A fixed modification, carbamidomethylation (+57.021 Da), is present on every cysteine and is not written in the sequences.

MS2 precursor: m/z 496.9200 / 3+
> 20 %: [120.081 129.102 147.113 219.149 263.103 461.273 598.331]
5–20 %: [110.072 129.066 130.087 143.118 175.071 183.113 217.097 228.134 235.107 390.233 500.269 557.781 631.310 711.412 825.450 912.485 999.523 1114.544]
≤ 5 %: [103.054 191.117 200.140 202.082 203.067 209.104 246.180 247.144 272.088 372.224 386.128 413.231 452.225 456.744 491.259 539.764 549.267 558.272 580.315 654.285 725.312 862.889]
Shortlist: {"GAVFDSSNLHAGSVK": "99%"}
Formula: C64H101N19O22
Theoretical neutral mass: 1487.7369 Da
Share of listed intensity explained: 88%
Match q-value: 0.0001
Source protein: VWFD domain-containing protein (DPMN_105036, A0A9D4H8U5)
Protein positions: 1822-1836
Organism: Dreissena polymorpha
Precursor neutral mass: 1487.738 Da
Residues whose order the peaks leave open: G1-A2, G12-S13
Fragment annotation: 120.081 = immonium F, 598.331 = y6, 147.113 = y1, 129.102 = y1-H2O, 461.273 = y5, 219.149 = internal VF-CO, 263.103 = internal FD, 228.134 = b3, 130.087 = y1-NH3, 825.450 = y8, 999.523 = y10, 557.781 = y11++, 129.066 = b2, 235.107 = internal FD-CO, 110.072 = immonium H, 500.269 = y10++, 1114.544 = y11, 912.485 = y9, 711.412 = y7, 390.233 = y4, 175.071 = internal SS, 631.310 = y12++, 491.259 = y10-H2O++, 456.744 = y9++, 452.225 = internal SNLH, 549.267 = y11-NH3++, 246.180 = y2, 413.231 = y8++, 203.067 = internal DS, 200.140 = a3, 202.082 = internal SN, 247.144 = internal VF, 580.315 = y6-H2O, 209.104 = internal HA, 372.224 = y4-H2O

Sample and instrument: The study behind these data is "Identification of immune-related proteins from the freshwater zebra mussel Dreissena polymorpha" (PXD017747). The sample analysed here came from Dreissena polymorpha. Digestion of the proteins employed trypsin. Instrument of acquisition: Q Exactive HF.